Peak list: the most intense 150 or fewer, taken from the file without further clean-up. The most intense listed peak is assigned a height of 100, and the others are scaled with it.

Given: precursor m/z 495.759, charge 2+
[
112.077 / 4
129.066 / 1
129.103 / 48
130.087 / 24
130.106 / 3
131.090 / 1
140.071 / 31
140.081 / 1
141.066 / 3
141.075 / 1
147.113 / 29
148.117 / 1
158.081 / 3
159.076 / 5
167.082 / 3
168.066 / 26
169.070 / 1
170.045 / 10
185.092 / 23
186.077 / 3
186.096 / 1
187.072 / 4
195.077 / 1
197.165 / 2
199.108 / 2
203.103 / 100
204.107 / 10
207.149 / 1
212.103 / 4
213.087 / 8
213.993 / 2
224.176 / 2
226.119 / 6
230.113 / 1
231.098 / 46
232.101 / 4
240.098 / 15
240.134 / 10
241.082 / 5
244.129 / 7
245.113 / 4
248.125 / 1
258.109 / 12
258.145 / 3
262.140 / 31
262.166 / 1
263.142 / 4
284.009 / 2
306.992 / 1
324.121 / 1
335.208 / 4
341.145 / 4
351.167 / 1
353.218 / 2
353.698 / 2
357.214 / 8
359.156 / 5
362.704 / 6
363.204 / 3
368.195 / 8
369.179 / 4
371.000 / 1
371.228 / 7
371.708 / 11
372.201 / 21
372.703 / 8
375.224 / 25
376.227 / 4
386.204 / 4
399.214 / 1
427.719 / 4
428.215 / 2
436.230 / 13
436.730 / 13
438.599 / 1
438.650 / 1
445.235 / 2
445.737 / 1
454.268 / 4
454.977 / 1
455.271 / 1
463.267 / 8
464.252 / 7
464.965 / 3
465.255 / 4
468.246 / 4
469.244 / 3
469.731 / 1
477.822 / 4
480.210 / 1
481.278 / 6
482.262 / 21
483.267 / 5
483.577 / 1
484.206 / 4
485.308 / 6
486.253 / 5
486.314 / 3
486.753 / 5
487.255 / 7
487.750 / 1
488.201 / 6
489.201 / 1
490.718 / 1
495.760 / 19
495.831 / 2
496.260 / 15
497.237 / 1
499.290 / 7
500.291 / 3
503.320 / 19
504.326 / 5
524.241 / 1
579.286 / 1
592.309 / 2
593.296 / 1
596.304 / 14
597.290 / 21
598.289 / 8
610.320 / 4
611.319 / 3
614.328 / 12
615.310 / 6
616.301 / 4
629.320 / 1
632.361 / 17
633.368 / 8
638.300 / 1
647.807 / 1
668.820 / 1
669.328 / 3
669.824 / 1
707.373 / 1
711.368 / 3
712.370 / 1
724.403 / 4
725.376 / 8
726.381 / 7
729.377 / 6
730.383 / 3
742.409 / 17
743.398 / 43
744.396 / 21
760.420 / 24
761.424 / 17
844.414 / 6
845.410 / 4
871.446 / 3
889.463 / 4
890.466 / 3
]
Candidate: TEQEKIDK - firm, 99%
Formula: C41H71N11O17
Cleavages seen: 7 of 7
From protein: Alpha-enolase (ENO1, P06733)
Location: 85-92
Order not fixed by the main ion series: none
Annotated peaks: 203.103 is a2 | 129.103 is y1-H2O | 231.098 is b2 | 743.398 is y6-NH3 | 262.140 is y2 | 147.113 is y1 | 375.224 is y3 | 760.420 is y6 | 130.087 is y1-NH3 | 744.396 is y6-NH3 isotope | 372.201 is y6-NH3 2+ | 503.320 is y4 | 495.760 is parent 2+ | 761.424 is y6 isotope | 742.409 is y6-H2O | 632.361 is y5 | 240.098 is int. EQ-H2O | 496.260 is parent 2+ isotope | 436.730 is y7-H2O 2+ isotope | 436.230 is y7-H2O 2+ | 258.109 is int. EQ | 371.708 is y6-H2O 2+ | 204.107 is a2 isotope | 240.134 is int. EK-H2O | 372.703 is y6-NH3 2+ isotope | 368.195 is int. QEK-H2O | 213.087 is b2-H2O | 633.368 is y5 isotope | 357.214 is y3-H2O | 244.129 is y2-H2O | 371.228 is int. EKI | 499.290 is int. QEKI | 485.308 is y4-H2O | 488.201 is b4 | 729.377 is b6 | 486.253 is int. EKID | 359.156 is b3 | 504.326 is y4 isotope | 376.227 is y3 isotope | 232.101 is b2 isotope | 245.113 is y2-NH3 | 341.145 is b3-H2O | 386.204 is int. QEK | 263.142 is y2 isotope | 889.463 is y7 | 711.368 is b6-H2O | 500.291 is int. QEKI isotope | 890.466 is y7 isotope | 258.145 is int. EK | 730.383 is b6 isotope | 871.446 is y7-H2O | 130.106 is y1-H2O isotope | 486.314 is y4-H2O isotope | 445.235 is y7 2+ | 353.218 is int. EKI-H2O | 230.113 is int. EQ-CO | 148.117 is y1 isotope | 712.370 is b6-H2O isotope | 445.737 is y7 2+ isotope | 489.201 is b4 isotope | 131.090 is y1-NH3 isotope

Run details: The biological source of the sample is Homo sapiens. Fragment ions were generated by HCD.